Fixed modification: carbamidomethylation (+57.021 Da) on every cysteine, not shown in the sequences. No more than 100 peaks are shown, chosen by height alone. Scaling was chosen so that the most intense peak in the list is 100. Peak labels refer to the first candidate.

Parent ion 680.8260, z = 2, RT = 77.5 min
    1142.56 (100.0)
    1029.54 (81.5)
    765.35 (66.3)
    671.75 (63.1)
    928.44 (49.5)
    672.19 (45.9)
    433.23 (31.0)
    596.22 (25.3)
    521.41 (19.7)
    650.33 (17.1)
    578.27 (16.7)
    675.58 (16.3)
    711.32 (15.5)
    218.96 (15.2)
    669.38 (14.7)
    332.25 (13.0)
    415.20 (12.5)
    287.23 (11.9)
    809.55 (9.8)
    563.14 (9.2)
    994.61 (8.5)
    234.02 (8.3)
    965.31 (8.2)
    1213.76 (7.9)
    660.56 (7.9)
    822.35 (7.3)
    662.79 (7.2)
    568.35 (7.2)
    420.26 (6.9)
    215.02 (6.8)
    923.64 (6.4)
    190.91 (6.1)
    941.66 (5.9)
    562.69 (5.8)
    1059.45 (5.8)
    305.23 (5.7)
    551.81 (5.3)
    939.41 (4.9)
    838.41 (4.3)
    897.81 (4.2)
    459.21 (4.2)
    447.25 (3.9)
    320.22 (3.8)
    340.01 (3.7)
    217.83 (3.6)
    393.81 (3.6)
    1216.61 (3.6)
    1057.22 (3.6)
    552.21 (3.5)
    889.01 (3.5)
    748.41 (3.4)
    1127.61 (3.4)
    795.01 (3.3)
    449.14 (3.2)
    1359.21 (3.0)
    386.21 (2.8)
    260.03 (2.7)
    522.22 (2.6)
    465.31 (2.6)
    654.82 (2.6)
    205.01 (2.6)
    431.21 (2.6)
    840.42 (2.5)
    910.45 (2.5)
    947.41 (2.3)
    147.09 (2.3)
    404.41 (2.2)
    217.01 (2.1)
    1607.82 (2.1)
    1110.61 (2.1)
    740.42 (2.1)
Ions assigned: 147.09 [y(1)], 218.96 [b(2)], 234.02 [y(2)], 287.23 [y(3)-18], 305.23 [y(3)], 332.25 [b(3)], 415.20 [b(4)-18], 420.26 [y(4)], 433.23 [b(4)], 521.41 [y(5)], 522.22 [y(5) isotope], 568.35 [a(5)], 578.27 [b(5)-18], 596.22 [b(5)], 650.33 [y(6)], 671.75 [precursor-18^2+], 711.32 [b(6)], 748.41 [y(7)-17], 765.35 [y(7)], 822.35 [b(7)-18], 840.42 [b(7)], 910.45 [y(8)-18], 928.44 [y(8)], 1029.54 [y(9)], 1127.61 [b(10)], 1142.56 [y(10)]
Assignment: FAITYDETDASK - confident
Elemental formula: C60H89N13O23 | Calculated mass: 1359.6194 Da | Share of listed intensity explained: 69% | Cleavages seen: 10 of 11 | From protein: Bacterial repeat domain-containing protein (dnm_093440, A0A975BXQ6) | Residues: 141-152 | Stretches of unproven order: F1-A2

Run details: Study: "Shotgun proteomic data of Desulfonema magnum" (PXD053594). Organism: Desulfonema magnum str. Montpellier. Sample details: material: cells; medium: butyrate; extract: whole-cell lysate, in-solution tryptic digest (shotgun). Proteins were subjected to digestion with trypsin. Note that the instrument was Bruker Daltonics amaZon series. Fragment tolerance: 0.5 m/z.